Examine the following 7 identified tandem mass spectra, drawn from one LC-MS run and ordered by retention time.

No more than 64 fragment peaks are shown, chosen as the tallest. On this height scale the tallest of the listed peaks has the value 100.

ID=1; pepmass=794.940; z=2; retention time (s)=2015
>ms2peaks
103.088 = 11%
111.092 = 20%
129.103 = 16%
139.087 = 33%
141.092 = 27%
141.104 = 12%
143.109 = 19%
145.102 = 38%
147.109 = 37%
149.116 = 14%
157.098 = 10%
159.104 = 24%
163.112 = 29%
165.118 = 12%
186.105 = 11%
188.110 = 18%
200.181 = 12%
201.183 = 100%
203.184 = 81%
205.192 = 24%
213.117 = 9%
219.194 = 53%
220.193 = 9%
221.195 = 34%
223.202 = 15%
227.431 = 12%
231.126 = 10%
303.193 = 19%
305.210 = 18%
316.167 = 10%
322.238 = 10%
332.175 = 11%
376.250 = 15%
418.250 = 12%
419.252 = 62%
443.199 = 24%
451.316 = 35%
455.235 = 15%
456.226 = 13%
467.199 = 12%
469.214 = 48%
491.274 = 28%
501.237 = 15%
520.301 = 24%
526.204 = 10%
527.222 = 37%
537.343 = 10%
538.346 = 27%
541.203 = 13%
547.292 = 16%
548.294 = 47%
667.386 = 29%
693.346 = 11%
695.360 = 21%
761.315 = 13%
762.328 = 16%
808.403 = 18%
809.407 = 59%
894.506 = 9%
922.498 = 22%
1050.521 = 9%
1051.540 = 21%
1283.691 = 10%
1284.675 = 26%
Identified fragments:
tag ion: 305.210
b1: 419.252
y1: 451.316
a2: 520.301
y2: 538.346
b2: 548.294
y3: 667.386
b3: 695.360
b4: 809.407
y5: 894.506
b5: 922.498
b6: 1051.540
Potential peptides:
- [+304.2054]-NEFNLESK[+304.2054] - firm, 99%
Mods: an iTRAQ 8-plex tag on the N-terminus and an iTRAQ 8-plex tag on K8
Calculated mass: 1587.8718 Da
Share of listed intensity explained: 25%
Backbone bonds with an ion: 7 of 7
Measured neutral mass: 1587.865 Da

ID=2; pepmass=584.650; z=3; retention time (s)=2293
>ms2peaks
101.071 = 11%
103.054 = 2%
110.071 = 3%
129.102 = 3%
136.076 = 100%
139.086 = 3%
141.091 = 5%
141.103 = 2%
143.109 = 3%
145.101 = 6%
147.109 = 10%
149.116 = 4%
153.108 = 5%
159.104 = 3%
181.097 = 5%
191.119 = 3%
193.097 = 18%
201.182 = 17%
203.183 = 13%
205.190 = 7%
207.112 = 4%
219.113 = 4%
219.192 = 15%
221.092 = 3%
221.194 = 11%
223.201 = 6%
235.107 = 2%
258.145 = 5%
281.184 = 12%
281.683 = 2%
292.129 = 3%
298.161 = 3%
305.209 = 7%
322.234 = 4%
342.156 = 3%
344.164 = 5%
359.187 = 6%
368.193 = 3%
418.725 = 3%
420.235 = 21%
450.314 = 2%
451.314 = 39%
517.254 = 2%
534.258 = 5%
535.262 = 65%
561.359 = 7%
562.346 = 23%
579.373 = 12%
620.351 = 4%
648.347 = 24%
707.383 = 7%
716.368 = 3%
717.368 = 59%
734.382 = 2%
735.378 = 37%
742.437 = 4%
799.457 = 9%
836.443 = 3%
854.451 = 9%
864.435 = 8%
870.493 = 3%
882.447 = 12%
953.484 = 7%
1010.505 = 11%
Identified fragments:
immonium Q: 101.071
immonium Y: 136.076
FA-CO internal: 191.119
GY-CO internal: 193.097
SF-CO internal: 207.112
FA internal: 219.113
GY internal: 221.092
SF internal: 235.107
YQ internal: 292.129
tag ion: 305.209
b1: 420.235
y1: 451.314
b2-H2O: 517.254
b2: 535.262
y2-H2O: 561.359
y2-NH3: 562.346
y2: 579.373
a3: 620.351
b3: 648.347
a4: 707.383
b4-H2O: 717.368
b4: 735.378
y3: 742.437
y4: 799.457
a5: 854.451
b5-H2O: 864.435
y5: 870.493
b5: 882.447
b6: 953.484
b7: 1010.505
Potential peptides:
- [+304.2054]-DDLSFAGYQK[+304.2054] - firm, 99%
Mods: an iTRAQ 8-plex tag on the N-terminus and an iTRAQ 8-plex tag on K10
Calculated mass: 1750.9351 Da
Share of listed intensity explained: 74%
Backbone bonds with an ion: 9 of 9
Measured neutral mass: 1750.928 Da

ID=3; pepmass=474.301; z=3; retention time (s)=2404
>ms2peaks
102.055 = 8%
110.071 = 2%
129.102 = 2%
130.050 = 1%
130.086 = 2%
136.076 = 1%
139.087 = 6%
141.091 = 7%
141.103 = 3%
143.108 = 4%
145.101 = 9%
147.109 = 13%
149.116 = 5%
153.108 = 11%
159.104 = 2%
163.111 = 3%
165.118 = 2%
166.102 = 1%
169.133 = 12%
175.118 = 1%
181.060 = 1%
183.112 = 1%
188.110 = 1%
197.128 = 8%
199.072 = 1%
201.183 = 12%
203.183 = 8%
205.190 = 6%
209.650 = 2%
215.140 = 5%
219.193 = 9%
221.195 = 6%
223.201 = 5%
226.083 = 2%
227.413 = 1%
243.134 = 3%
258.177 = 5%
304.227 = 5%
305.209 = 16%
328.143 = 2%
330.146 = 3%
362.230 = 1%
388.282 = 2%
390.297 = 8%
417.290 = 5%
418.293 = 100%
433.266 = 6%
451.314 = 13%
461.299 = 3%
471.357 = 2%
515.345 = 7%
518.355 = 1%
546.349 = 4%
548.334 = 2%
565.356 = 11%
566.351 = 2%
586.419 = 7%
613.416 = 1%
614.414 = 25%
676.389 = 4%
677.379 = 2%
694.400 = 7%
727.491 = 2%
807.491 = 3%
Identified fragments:
immonium E: 102.055
PV-CO internal: 169.133
PV internal: 197.128
tag ion: 305.209
a1: 390.297
b1: 418.293
y1: 451.314
b2: 515.345
y2-NH3: 548.334
y2: 565.356
a3: 586.419
b3: 614.414
y3-H2O: 676.389
y3: 694.400
b4: 727.491
Potential peptides:
- [+304.2054]-LPVIENK[+304.2054] - firm, 99%
Mods: an iTRAQ 8-plex tag on the N-terminus and an iTRAQ 8-plex tag on K7
Calculated mass: 1419.8911 Da
Share of listed intensity explained: 55%
Backbone bonds with an ion: 6 of 6
From protein: Plasminogen (PLG, A0A452E7A0)
Residues: 727-733
Species: Capra hircus
Measured neutral mass: 1419.881 Da

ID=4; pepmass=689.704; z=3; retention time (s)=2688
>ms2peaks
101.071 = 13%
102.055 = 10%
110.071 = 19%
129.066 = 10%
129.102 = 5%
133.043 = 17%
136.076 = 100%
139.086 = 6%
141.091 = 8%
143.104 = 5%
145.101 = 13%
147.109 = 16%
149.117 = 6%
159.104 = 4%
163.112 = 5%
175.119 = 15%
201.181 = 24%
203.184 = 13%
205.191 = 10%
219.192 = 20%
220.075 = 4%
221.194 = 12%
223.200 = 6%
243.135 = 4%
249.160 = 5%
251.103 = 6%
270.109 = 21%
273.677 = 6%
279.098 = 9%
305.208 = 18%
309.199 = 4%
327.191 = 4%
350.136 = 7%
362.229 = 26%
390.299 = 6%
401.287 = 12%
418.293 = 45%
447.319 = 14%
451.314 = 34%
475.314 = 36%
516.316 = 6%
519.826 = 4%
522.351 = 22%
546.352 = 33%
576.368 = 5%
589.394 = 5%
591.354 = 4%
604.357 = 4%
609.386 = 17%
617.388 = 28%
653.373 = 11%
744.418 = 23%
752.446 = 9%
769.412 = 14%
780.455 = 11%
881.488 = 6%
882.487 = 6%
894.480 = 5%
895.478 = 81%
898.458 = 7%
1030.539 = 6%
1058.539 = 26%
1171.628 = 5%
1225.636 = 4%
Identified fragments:
immonium Q: 101.071
immonium E: 102.055
immonium H: 110.071
y1: 175.119
y5 2+: 327.191
b1: 362.229
y3: 401.287
a2: 447.319
b2: 475.314
y4: 516.316
y5: 653.373
b5: 744.418
y6: 752.446
y7: 881.488
y7 iso1: 882.487
Potential peptides:
- [+304.2054]-GLPGDVTNQEVHDLLR - firm, 99%
Mods: an iTRAQ 8-plex tag on the N-terminus
Calculated mass: 2066.1063 Da
Share of listed intensity explained: 22%
Backbone bonds with an ion: 9 of 15
Measured neutral mass: 2066.090 Da

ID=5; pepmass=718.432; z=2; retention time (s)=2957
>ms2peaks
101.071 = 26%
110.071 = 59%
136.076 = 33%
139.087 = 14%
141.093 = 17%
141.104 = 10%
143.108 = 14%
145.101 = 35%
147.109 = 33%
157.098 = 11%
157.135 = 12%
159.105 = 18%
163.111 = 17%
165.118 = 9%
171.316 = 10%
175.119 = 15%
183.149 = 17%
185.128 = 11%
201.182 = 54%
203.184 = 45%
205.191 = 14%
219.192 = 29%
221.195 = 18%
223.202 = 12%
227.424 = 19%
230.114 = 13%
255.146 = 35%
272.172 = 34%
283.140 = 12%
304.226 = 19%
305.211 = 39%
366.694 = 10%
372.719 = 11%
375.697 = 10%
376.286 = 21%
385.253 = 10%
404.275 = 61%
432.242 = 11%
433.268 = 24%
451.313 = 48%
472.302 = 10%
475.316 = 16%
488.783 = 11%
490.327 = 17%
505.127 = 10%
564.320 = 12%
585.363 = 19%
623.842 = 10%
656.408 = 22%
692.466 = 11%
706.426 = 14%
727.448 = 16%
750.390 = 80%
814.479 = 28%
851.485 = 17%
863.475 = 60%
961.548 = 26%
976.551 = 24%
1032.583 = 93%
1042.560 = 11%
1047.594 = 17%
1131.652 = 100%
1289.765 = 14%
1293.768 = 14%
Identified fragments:
y1: 175.119
SAA internal: 230.114
y2-NH3: 255.146
y2: 272.172
tag ion: 305.211
a1: 376.286
y3: 385.253
b1: 404.275
b2: 475.316
y5: 585.363
y6: 656.408
y7: 727.448
y8: 814.479
b6: 851.485
y9: 961.548
y10: 1032.583
Potential peptides:
- [+304.2054]-VAFSAALSLPR - firm, 99%
Mods: an iTRAQ 8-plex tag on the N-terminus
Calculated mass: 1434.8502 Da
Share of listed intensity explained: 30%
Backbone bonds with an ion: 9 of 10
Measured neutral mass: 1434.849 Da

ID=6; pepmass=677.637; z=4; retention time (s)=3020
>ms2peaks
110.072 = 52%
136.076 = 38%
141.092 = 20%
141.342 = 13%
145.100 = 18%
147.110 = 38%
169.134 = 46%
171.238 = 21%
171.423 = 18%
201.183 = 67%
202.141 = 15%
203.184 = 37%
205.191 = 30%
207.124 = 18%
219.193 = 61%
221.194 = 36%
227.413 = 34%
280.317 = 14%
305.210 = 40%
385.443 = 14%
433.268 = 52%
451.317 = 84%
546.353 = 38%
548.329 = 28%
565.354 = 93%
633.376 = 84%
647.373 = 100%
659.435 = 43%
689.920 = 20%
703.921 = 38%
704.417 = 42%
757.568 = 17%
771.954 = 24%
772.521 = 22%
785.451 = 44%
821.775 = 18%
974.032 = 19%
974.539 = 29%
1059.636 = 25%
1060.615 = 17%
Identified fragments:
immonium H: 110.072
immonium Y: 136.076
tag ion: 305.210
b1: 433.268
y1: 451.317
b2: 546.353
y2-NH3: 548.329
y2: 565.354
b9 2+: 647.373
b3: 659.435
b10 2+: 703.921
b10 2+ iso1: 704.417
b4: 772.521
b11 2+: 785.451
b14 2+: 974.032
b14 2+ iso1: 974.539
b7: 1059.636
Potential peptides:
- [+304.2054]-QLLLTEGPHLYYVDPVNK[+304.2054] - firm, 99%
Mods: an iTRAQ 8-plex tag on the N-terminus and an iTRAQ 8-plex tag on K18
Calculated mass: 2706.5206 Da
Share of listed intensity explained: 54%
Backbone bonds with an ion: 11 of 17
Measured neutral mass: 2706.519 Da

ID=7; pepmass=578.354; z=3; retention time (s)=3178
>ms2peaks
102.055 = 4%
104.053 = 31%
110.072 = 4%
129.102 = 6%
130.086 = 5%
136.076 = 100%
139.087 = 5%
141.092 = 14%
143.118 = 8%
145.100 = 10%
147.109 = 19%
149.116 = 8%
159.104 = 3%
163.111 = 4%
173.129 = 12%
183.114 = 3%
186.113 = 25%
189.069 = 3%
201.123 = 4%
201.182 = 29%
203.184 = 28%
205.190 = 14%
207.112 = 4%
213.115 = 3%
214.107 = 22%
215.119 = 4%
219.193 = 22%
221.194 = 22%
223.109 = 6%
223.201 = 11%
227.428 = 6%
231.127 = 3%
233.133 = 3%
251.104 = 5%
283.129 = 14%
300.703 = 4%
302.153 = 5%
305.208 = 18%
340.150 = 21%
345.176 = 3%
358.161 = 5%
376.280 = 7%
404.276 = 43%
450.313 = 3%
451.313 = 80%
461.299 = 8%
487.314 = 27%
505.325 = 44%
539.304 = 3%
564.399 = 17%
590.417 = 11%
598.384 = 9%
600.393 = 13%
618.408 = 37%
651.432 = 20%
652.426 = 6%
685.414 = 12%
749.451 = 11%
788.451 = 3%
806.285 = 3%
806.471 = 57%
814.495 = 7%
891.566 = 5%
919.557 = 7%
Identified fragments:
immonium M: 104.053
immonium Y: 136.076
SI-CO internal: 173.129
SI-H2O internal: 183.114
MG internal: 189.069
SI internal: 201.123
YS-CO internal: 223.109
YS internal: 251.104
IMG internal: 302.153
tag ion: 305.208
a1: 376.280
b1: 404.276
y1: 451.313
b2-H2O: 487.314
b2: 505.325
y2: 564.399
a3: 590.417
b3-H2O: 600.393
b3: 618.408
y3: 651.432
b4: 749.451
b5-H2O: 788.451
b5: 806.471
y4: 814.495
b6: 919.557
Potential peptides:
- [+304.2054]-VTIMGIYSIK[+304.2054] - firm, 99%
Mods: an iTRAQ 8-plex tag on the N-terminus and an iTRAQ 8-plex tag on K10
Calculated mass: 1732.0418 Da
Share of listed intensity explained: 60%
Backbone bonds with an ion: 9 of 9
Measured neutral mass: 1732.040 Da

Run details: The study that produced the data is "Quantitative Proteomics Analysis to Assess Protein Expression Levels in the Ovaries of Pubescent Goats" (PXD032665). Taxonomy: Capra hircus. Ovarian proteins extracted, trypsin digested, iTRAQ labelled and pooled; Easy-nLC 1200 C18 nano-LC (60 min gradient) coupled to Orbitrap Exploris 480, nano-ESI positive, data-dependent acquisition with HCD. Conditions of this sample: strain: Anhui white goat; material: ovary; itraq mix: prepubertal and pubertal ovaries. Peptides were produced with trypsin as the protease.